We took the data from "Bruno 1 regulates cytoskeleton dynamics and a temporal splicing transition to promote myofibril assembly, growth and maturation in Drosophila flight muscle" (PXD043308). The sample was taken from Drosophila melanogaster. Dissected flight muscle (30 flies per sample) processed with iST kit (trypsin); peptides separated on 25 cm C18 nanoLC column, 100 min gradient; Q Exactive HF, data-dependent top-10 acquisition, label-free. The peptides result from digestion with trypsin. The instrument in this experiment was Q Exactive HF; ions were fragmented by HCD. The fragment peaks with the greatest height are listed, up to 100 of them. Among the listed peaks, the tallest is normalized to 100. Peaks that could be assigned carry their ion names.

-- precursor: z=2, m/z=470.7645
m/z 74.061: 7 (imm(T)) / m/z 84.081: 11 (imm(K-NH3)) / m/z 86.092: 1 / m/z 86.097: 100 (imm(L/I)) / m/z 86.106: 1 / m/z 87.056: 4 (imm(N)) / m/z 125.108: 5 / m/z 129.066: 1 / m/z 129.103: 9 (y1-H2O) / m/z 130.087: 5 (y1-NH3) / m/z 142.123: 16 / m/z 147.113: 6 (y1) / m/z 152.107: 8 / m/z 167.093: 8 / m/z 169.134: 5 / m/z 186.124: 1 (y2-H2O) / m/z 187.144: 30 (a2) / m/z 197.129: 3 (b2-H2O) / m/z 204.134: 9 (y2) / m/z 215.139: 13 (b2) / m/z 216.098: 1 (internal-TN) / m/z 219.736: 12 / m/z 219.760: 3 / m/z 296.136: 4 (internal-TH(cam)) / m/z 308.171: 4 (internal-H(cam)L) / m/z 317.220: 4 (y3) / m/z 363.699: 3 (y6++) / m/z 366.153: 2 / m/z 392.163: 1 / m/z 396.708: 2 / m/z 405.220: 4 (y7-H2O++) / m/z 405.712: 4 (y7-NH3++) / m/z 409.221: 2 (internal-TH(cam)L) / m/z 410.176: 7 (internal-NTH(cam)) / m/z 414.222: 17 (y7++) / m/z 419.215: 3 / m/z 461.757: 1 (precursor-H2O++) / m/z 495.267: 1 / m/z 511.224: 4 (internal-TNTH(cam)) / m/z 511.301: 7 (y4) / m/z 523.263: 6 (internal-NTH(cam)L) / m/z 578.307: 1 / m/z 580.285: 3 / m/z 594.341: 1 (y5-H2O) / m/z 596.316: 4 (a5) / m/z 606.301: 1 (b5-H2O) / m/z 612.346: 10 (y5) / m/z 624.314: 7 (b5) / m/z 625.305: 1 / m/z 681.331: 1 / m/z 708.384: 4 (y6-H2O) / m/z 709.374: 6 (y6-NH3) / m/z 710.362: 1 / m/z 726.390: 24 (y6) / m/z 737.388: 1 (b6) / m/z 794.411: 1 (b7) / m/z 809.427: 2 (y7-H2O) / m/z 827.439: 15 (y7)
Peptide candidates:
#1 LTNTH(cam)LGK: fairly confident
Elemental formula: C40H69N13O13; Theoretical neutral mass: 939.5138 Da; Matched intensity: 82%; Cleavages seen: 7 of 7; Order not shown by the fragments: none